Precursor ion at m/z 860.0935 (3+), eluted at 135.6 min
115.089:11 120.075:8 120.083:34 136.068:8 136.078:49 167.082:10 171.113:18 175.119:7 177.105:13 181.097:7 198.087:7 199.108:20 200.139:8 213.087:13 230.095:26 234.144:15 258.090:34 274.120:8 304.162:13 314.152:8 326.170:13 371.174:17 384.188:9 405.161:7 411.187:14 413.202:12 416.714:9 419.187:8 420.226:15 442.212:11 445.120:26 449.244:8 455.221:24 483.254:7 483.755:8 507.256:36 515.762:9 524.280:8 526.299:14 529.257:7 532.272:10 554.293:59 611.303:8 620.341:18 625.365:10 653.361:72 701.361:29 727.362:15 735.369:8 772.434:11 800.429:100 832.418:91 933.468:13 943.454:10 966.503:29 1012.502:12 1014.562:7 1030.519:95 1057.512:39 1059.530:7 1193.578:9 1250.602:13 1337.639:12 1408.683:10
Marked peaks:
ion	m/z
y2	234.144
y3	420.226
y4	507.256
y5	620.341
y6	735.369
y7	832.418
y7²⁺	416.714
y8	933.468
y9	1030.519
y9²⁺	515.762
y10	1193.578
y11	1250.602
y12	1337.639
y13	1408.683
b6	483.254
b7	554.293
b8	653.361
b9	800.429
b11	1057.512
y9-H2O	1012.502
a7	526.299
a8	625.365
a9	772.434
int AV	171.113
int PT-H2O	181.097
int PT	199.108
int PD	213.087
int PC[+57.0215]-CO	230.095
int PC[+57.0215]	258.090
int C[+57.0215]I	274.120
int PDI	326.170
int PC[+57.0215]I	371.174
int PAGSA	384.188
int FPC[+57.0215]	405.161
int PTPD	411.187
int PDIS	413.202
int PC[+57.0215]IA	442.212
int PAGSAA	455.221
int PTPDIS	611.303
Best match: VPAGSAAVFPC[+57.0215]IASGYPTPDISWSK, probability 98%
PTMs: carbamidomethylation on C11 | Error: +0.5 ppm | Intensity explained: 73% | Backbone bonds with an ion: 17 of 24 | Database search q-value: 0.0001 | Protein: Basement membrane-specific heparan sulfate proteoglycan core protein (HSPG2, P98160)

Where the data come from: The biological source of the sample is Homo sapiens. Sample conditions: material: umbilical artery; treatment: native (not decellularized). Proteins were digested with trypsin. Instrument: LTQ, HCD.